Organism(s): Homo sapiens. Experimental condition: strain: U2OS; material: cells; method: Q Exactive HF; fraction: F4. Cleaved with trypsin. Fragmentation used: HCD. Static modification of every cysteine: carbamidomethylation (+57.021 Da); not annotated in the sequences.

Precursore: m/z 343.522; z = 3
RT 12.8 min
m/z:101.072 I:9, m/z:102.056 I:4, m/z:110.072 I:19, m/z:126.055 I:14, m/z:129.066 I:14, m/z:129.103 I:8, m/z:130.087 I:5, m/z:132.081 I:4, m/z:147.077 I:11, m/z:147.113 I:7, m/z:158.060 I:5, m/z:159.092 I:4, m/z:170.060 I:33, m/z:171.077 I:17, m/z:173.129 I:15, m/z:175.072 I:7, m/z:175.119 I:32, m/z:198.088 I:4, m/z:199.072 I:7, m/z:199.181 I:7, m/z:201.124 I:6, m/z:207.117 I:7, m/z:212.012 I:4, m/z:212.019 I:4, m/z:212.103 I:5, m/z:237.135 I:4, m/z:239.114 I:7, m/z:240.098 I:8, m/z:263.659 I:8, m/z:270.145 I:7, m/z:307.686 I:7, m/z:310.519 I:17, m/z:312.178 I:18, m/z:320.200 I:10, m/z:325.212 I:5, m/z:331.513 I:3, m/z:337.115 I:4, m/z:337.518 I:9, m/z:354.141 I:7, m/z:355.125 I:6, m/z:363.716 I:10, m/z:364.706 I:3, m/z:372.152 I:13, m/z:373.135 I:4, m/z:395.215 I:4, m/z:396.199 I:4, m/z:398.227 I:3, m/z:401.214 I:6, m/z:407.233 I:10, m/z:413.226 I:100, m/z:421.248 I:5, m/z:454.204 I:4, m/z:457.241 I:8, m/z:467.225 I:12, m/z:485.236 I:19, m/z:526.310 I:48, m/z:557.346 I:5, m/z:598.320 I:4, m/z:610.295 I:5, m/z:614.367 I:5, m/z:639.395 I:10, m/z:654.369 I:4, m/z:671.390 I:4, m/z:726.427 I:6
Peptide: QSSSLITHR (secure)
PTMs: none
Chemical formula: C42H73N15O15
Calculated monoisotopic mass: 1027.5411 Da
Intensity explained: 60%
Bonds covered: 7 of 8
Protein match: Zinc finger protein 256 (ZNF256, Q9Y2P7)
Residues: 278-286
Taxon: Homo sapiens
Interpreted peaks: 101.07 a1 | 110.07 imm(H) | 147.08 int(SS-CO) | 173.13 int(SL-CO) | 175.07 int(SS) | 175.12 y1 | 198.09 b2-H2O | 199.07 b2-NH3 | 201.12 int(SL) | 207.12 y3++ | 239.11 int(TH) | 263.66 y4++ | 312.18 y2 | 320.20 y5++ | 337.52 p-H2O+++ | 363.72 y6++ | 372.15 b4-H2O | 373.14 b4-NH3 | 395.22 y3-H2O | 396.20 y3-NH3 | 398.23 y7-H2O++ | 407.23 y7++ | 413.23 y3 | 485.24 b5-H2O | 526.31 y4 | 598.32 b6-H2O | 639.40 y5 | 726.43 y6